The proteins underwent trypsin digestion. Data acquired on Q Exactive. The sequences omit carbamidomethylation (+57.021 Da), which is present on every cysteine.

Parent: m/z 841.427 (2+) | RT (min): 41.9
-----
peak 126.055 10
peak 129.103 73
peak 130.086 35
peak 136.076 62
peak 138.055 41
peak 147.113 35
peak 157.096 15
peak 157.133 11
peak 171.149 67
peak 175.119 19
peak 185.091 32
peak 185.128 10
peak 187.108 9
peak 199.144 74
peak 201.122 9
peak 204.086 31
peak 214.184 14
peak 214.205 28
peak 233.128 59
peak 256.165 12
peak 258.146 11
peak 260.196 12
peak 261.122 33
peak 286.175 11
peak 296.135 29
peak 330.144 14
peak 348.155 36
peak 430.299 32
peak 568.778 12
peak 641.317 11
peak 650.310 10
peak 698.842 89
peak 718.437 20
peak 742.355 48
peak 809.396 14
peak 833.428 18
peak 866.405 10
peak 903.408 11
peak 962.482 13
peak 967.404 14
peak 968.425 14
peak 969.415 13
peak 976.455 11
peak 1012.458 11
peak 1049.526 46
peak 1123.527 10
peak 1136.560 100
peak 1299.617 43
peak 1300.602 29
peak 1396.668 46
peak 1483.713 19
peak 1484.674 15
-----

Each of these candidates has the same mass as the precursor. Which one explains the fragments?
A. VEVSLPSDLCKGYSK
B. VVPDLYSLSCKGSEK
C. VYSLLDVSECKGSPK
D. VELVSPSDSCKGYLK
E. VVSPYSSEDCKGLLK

Answer: E, VVSPYSSEDCKGLLK. The matched b and y ions number 2 for A, 4 for B, 1 for C, 2 for D and 16 for E.

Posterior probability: 0.99
Fragment matches: y1-H2O (129.103), y1-NH3 (130.086), immonium Y (136.076), y1 (147.113), int SP-CO (157.096), a2 (171.149), int SP (185.091), int VS (187.108), b2 (199.144), int PY-CO (233.128), y2 (260.196), int PY (261.122), b3 (286.175), int SPY-H2O (330.144), int SPY (348.155), y4 (430.299), y10^2+ (568.778), y11-H2O^2+ (641.317), y11^2+ (650.310), y12^2+ (698.842), y6 (718.437), y13^2+ (742.355), y8 (962.482), y9 (1049.526), y10 (1136.560), y11 (1299.617), y12 (1396.668), y13 (1483.713)